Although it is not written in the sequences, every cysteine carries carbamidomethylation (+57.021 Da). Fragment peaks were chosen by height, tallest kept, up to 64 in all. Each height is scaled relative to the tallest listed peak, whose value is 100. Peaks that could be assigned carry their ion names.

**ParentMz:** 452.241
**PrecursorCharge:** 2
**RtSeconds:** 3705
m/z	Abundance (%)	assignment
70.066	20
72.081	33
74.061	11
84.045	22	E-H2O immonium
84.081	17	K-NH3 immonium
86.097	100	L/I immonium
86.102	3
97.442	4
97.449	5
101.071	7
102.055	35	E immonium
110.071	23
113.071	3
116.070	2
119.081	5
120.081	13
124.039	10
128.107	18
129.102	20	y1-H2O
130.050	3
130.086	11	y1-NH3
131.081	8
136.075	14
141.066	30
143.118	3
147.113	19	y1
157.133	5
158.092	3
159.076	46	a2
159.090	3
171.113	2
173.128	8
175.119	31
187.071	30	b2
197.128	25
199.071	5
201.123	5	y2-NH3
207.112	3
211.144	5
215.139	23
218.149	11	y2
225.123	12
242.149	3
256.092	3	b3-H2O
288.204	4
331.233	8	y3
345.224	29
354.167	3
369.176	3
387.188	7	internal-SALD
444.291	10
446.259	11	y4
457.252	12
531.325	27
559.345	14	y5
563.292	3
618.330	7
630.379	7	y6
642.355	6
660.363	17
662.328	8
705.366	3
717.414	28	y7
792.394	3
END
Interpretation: GESALDLAK, probability 99%
PTMs: none
Monoisotopic mass: 902.4709 Da
Matched intensity: 45%
Bonds covered: 7 of 8
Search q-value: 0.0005
Measured neutral mass: 902.467 Da
Order taken from the database: G1-E2

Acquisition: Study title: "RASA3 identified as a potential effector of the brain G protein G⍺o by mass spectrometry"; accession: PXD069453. Sample organism: Mus musculus. Proteolysis: trypsin. MS2 spectra: HCD, acquired on Q Exactive Plus.